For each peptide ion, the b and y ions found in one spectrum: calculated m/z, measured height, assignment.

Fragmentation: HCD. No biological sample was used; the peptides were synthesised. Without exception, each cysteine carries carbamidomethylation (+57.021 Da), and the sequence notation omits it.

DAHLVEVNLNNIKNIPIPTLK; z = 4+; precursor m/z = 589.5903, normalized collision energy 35
147.113 (int. 9.0) [y1]
187.071 (int. 0.5) [b2]
229.652 (int. 9.6) [y4 2+]
260.197 (int. 14.6) [y2]
268.645 (int. 0.5) [b5 2+]
324.130 (int. 31.7) [b3]
333.166 (int. 3.8) [b6 2+]
334.721 (int. 18.0) [y6 2+]
361.245 (int. 7.1) [y3]
382.701 (int. 1.7) [b7 2+]
437.214 (int. 28.6) [b4]
439.722 (int. 3.0) [b8 2+]
458.297 (int. 100.0) [y4]
496.264 (int. 3.0) [b9 2+]
512.332 (int. 1.6) [y9 2+]
525.614 (int. 0.4) [b14 3+]
536.283 (int. 21.9) [b5]
553.285 (int. 1.6) [b10 2+]
563.309 (int. 0.6) [b15 3+]
568.874 (int. 0.9) [y10 2+]
571.381 (int. 5.0) [y5]
610.307 (int. 5.3) [b11 2+]
625.895 (int. 2.6) [y11 2+]
665.325 (int. 30.8) [b6]
666.849 (int. 3.5) [b12 2+]
668.434 (int. 45.0) [y6]
682.917 (int. 11.5) [y12 2+]
699.388 (int. 0.5) [b19 3+]
730.896 (int. 2.0) [b13 2+]
739.459 (int. 6.7) [y13 2+]
764.394 (int. 9.1) [b7]
787.918 (int. 17.0) [b14 2+]
796.480 (int. 9.3) [y14 2+]
844.460 (int. 3.7) [b15 2+]
846.014 (int. 1.7) [y15 2+]
878.437 (int. 7.9) [b8]
895.561 (int. 2.8) [y8]
991.521 (int. 1.9) [b9]
1023.656 (int. 2.4) [y9]
1105.564 (int. 0.6) [b10]

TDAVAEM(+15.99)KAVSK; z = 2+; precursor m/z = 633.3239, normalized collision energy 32
147.113 (int. 8.6) [y1]
217.082 (int. 50.3) [b2]
234.145 (int. 29.9) [y2]
288.119 (int. 100.0) [b3]
333.213 (int. 6.8) [y3]
340.194 (int. 0.5) [y6 2+]
387.187 (int. 14.6) [b4]
404.250 (int. 8.1) [y4]
404.715 (int. 1.0) [y7 2+]
431.702 (int. 0.9) [b8 2+]
440.234 (int. 12.4) [y8 2+]
458.225 (int. 4.4) [b5]
467.221 (int. 1.2) [b9 2+]
489.768 (int. 13.6) [y9 2+]
525.287 (int. 29.2) [y10 2+]
532.345 (int. 5.8) [y5]
560.271 (int. 0.4) [b11 2+]
582.800 (int. 7.5) [y11 2+]
587.267 (int. 2.2) [b6]
679.381 (int. 9.1) [y6]
734.303 (int. 1.5) [b7]
808.423 (int. 16.9) [y7]
879.460 (int. 54.1) [y8]
933.435 (int. 5.3) [b9]
978.529 (int. 10.2) [y9]
1032.503 (int. 6.4) [b10]
1049.566 (int. 6.7) [y10]
1119.535 (int. 1.0) [b11]
1164.593 (int. 0.7) [y11]

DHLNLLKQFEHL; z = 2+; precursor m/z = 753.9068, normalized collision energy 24
132.102 (int. 3.8) [y1]
253.093 (int. 48.7) [b2]
269.161 (int. 46.9) [y2]
366.177 (int. 29.2) [b3]
398.203 (int. 7.2) [y3]
480.220 (int. 15.9) [b4]
545.272 (int. 9.0) [y4]
593.304 (int. 26.0) [b5]
619.830 (int. 4.4) [b10 2+]
627.864 (int. 11.1) [y10 2+]
673.330 (int. 15.4) [y5]
688.359 (int. 100.0) [b11 2+]
696.393 (int. 73.7) [y11 2+]
706.388 (int. 21.2) [b6]
801.425 (int. 19.6) [y6]
834.483 (int. 7.5) [b7]
914.509 (int. 20.7) [y7]
962.542 (int. 4.3) [b8]
1027.594 (int. 10.4) [y8]
1109.610 (int. 5.5) [b9]
1141.636 (int. 20.1) [y9]
1238.653 (int. 21.5) [b10]
1254.720 (int. 14.4) [y10]

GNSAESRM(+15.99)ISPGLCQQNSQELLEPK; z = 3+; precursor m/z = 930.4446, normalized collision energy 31
147.113 (int. 16.6) [y1]
244.166 (int. 100.0) [y2]
373.208 (int. 14.3) [y3]
486.292 (int. 10.3) [y4]
599.376 (int. 7.7) [y5]
658.817 (int. 9.4) [b13 2+]
728.419 (int. 8.9) [y6]
870.933 (int. 12.5) [y15 2+]
962.436 (int. 17.6) [b9]
1031.458 (int. 7.1) [b19 2+]
1049.468 (int. 39.6) [b10]
1057.552 (int. 21.5) [y9]
1185.611 (int. 16.6) [y10]
1203.542 (int. 6.4) [b12]

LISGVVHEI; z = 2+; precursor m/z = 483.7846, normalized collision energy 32
132.102 (int. 4.0) [y1]
227.175 (int. 26.7) [b2]
314.207 (int. 3.5) [b3]
398.203 (int. 75.8) [y3]
418.237 (int. 1.9) [b8 2+]
497.272 (int. 15.5) [y4]
596.340 (int. 3.4) [y5]
653.362 (int. 11.6) [y6]
740.394 (int. 100.0) [y7]
835.467 (int. 4.7) [b8]
853.478 (int. 12.7) [y8]

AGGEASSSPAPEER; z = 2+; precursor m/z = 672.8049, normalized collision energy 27
175.119 (int. 5.2) [y1]
186.087 (int. 3.9) [b3]
304.162 (int. 4.9) [y2]
315.130 (int. 27.7) [b4]
386.167 (int. 26.0) [b5]
473.199 (int. 15.2) [b6]
530.257 (int. 36.3) [y4]
647.263 (int. 10.7) [b8]
698.347 (int. 100.0) [y6]
785.379 (int. 50.6) [y7]
815.353 (int. 7.4) [b10]
872.411 (int. 53.9) [y8]
959.443 (int. 65.8) [y9]
1030.480 (int. 32.9) [y10]

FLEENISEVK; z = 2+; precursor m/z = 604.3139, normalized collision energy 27
147.113 (int. 8.3) [y1]
246.181 (int. 8.4) [y2]
261.160 (int. 50.0) [b2]
375.224 (int. 3.8) [y3]
390.202 (int. 9.0) [b3]
462.256 (int. 19.2) [y4]
474.238 (int. 2.3) [y8 2+]
519.245 (int. 2.8) [b4]
530.780 (int. 8.1) [y9 2+]
575.340 (int. 5.7) [y5]
633.288 (int. 1.6) [b5]
689.383 (int. 13.5) [y6]
746.372 (int. 2.8) [b6]
818.425 (int. 31.9) [y7]
833.404 (int. 1.0) [b7]
947.468 (int. 100.0) [y8]
962.447 (int. 0.8) [b8]
1060.552 (int. 11.6) [y9]

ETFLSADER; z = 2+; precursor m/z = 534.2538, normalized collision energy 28
175.119 (int. 3.5) [y1]
231.098 (int. 9.4) [b2]
304.162 (int. 24.5) [y2]
345.674 (int. 2.4) [y6 2+]
378.166 (int. 8.6) [b3]
419.188 (int. 8.3) [y3]
490.226 (int. 20.9) [y4]
491.250 (int. 2.8) [b4]
577.258 (int. 100.0) [y5]
690.342 (int. 35.1) [y6]
837.410 (int. 29.9) [y7]
938.458 (int. 1.0) [y8]

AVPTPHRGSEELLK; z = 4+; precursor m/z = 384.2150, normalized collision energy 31
147.113 (int. 37.1) [y1]
171.113 (int. 72.4) [b2]
260.197 (int. 20.8) [y2]
373.281 (int. 5.3) [y3]
389.216 (int. 11.0) [y10 3+]
455.249 (int. 1.2) [y12 3+]
466.264 (int. 3.1) [y8 2+]
466.266 (int. 3.1) [b5]
502.324 (int. 1.1) [y4]
534.793 (int. 12.0) [y9 2+]
583.320 (int. 100.0) [y10 2+]
633.844 (int. 20.4) [y11 2+]
775.420 (int. 1.1) [y7]
931.521 (int. 1.1) [y8]
1068.580 (int. 1.1) [y9]

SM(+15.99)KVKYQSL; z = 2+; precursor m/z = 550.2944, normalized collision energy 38
132.102 (int. 68.1) [y1]
219.134 (int. 100.0) [y2]
235.075 (int. 83.5) [b2]
295.670 (int. 2.1) [b5 2+]
347.193 (int. 11.7) [y3]
363.170 (int. 24.6) [b3]
377.202 (int. 7.3) [b6 2+]
433.261 (int. 13.2) [y7 2+]
441.231 (int. 6.2) [b7 2+]
462.238 (int. 58.7) [b4]
484.747 (int. 4.5) [b8 2+]
506.778 (int. 7.4) [y8 2+]
510.256 (int. 14.3) [y4]
590.333 (int. 7.3) [b5]
638.351 (int. 73.4) [y5]
737.419 (int. 49.1) [y6]
753.396 (int. 11.5) [b6]
865.514 (int. 79.0) [y7]
881.455 (int. 6.9) [b7]

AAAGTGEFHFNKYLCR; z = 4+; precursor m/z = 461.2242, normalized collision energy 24
136.074 (int. 36.6) [immonium Y]
143.081 (int. 77.0) [b2]
175.119 (int. 11.4) [y1]
214.119 (int. 7.9) [b3]
370.200 (int. 3.6) [y5 2+]
448.234 (int. 18.9) [y3]
490.903 (int. 11.1) [y11 3+]
500.755 (int. 8.6) [y7 2+]
503.249 (int. 3.9) [b14 3+]
524.586 (int. 35.7) [y12 3+]
543.593 (int. 74.0) [y13 3+]
567.272 (int. 100.0) [y14 3+]
569.285 (int. 11.3) [y8 2+]
590.951 (int. 14.2) [y15 3+]
611.297 (int. 8.8) [y4]
642.819 (int. 19.5) [y9 2+]
707.340 (int. 5.9) [y10 2+]
735.851 (int. 37.7) [y11 2+]
739.392 (int. 15.5) [y5]
786.375 (int. 13.5) [y12 2+]
814.886 (int. 24.5) [y13 2+]

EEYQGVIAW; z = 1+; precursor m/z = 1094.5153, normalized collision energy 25
205.097 (int. 4.2) [y1]
259.092 (int. 10.2) [b2]
276.134 (int. 7.8) [y2]
389.218 (int. 4.6) [y3]
422.156 (int. 11.0) [b3]
488.287 (int. 2.3) [y4]
545.308 (int. 4.2) [y5]
550.214 (int. 14.7) [b4]
607.236 (int. 29.1) [b5]
673.367 (int. 7.2) [y6]
706.304 (int. 100.0) [b6]
819.388 (int. 50.9) [b7]
836.430 (int. 6.8) [y7]
890.425 (int. 44.0) [b8]

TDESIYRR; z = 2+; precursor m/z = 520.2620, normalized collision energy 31
175.119 (int. 15.5) [y1]
217.082 (int. 15.3) [b2]
304.187 (int. 1.5) [y4 2+]
331.220 (int. 1.3) [y2]
346.124 (int. 4.0) [b3]
347.703 (int. 21.6) [y5 2+]
412.225 (int. 100.0) [y6 2+]
433.157 (int. 3.3) [b4]
469.738 (int. 5.7) [y7 2+]
494.283 (int. 4.1) [y3]
546.241 (int. 0.7) [b5]
607.367 (int. 1.1) [y4]
694.399 (int. 2.7) [y5]
823.442 (int. 1.8) [y6]
865.405 (int. 5.8) [b7]
938.469 (int. 0.6) [y7]

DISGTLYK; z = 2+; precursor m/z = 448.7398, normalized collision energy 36
147.113 (int. 39.0) [y1]
229.118 (int. 19.6) [b2]
310.176 (int. 100.0) [y2]
316.150 (int. 1.3) [b3]
423.260 (int. 17.0) [y3]
524.308 (int. 7.0) [y4]
581.329 (int. 11.0) [y5]
668.361 (int. 71.9) [y6]